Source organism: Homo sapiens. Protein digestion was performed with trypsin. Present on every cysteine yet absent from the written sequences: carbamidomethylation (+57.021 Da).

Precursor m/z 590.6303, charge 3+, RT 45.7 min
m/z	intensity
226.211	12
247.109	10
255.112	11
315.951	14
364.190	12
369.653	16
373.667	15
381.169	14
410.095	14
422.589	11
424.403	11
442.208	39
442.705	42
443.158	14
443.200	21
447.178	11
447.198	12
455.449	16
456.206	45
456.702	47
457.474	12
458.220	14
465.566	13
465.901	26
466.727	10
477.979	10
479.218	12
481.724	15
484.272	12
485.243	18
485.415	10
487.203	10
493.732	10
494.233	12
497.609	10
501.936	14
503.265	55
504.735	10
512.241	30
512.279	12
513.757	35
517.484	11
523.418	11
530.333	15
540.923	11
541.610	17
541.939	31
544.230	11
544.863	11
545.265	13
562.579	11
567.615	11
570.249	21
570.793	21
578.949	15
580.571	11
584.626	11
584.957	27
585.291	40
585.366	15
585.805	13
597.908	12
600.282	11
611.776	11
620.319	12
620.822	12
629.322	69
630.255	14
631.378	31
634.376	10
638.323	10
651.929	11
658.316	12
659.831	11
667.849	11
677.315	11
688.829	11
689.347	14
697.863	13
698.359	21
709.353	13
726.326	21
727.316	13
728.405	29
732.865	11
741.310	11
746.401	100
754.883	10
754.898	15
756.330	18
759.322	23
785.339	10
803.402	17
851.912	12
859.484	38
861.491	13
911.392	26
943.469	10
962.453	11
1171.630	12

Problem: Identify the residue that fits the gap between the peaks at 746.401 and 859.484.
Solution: Difference 113.083, in line with leucine or isoleucine (L/I) (residue mass 113.084).

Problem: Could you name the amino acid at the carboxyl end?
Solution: Arginine (R).

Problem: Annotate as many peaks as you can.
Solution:
b8-H2O++: 447.20
b8++: 456.21
y13+++: 503.27
y4: 530.33
y14+++: 541.61
b10++: 570.25
precursor-H2O+++: 584.63
precursor-NH3+++: 584.96
precursor-NH3+++ isotope: 585.29
y10++: 585.81
b5: 600.28
b11-H2O++: 611.78
y11-H2O++: 620.32
y11-NH3++: 620.82
y11++: 629.32
y5: 631.38
b12++: 677.32
y12-NH3++: 689.35
y12++: 697.86
y12++ isotope: 698.36
y6-H2O: 728.41
y6: 746.40
b7-H2O: 756.33
y14-NH3++: 803.40
y7: 859.48
b8: 911.39

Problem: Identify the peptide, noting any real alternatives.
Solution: FDLHSSSHIDTLLER, 99%